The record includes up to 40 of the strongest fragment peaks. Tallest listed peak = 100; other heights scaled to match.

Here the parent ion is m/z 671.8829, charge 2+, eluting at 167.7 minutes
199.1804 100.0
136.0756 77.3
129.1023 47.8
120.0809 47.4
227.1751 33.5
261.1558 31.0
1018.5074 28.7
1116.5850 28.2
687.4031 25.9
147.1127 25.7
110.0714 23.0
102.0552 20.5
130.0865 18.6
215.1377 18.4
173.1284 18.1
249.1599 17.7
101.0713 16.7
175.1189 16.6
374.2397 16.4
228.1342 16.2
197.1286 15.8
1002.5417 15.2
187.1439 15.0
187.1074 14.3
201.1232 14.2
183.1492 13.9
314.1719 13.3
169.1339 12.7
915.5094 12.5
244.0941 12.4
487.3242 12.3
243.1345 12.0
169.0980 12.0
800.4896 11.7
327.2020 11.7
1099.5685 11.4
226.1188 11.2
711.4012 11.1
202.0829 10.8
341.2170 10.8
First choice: LLNSDLAELINK
Posterior probability: 99%
Other possibilities: none in contention
Modifications: none; Monoisotopic mass: 1341.7504 Da; Explained intensity: 56%; From protein: Focal adhesion kinase 1 isoform X1 (ptk2ab, A0AC58HF58); Protein's organism: Danio rerio
What each peak is:
* 199.1804 = a2+
* 129.1023 = y1-H2O+
* 227.1751 = b2+
* 261.1558 = y2+
* 1116.5850 = y10+
* 687.4031 = y6+
* 147.1127 = y1+
* 102.0552 = imm(E)
* 130.0865 = y1-NH3+
* 215.1377 = int(EL-CO)
* 374.2397 = y3+
* 228.1342 = int(LN)
* 1002.5417 = y9+
* 314.1719 = int(LAE)
* 915.5094 = y8+
* 487.3242 = y4+
* 243.1345 = int(EL)
* 800.4896 = y7+
* 1099.5685 = y10-NH3+
* 202.0829 = int(NS)
* 341.2170 = b3+

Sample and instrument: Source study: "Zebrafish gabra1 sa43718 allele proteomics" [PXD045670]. The specimen is from Danio rerio. Experimental condition: material: whole brain homogenate. For digestion, trypsin was used. These spectra were measured on Q Exactive.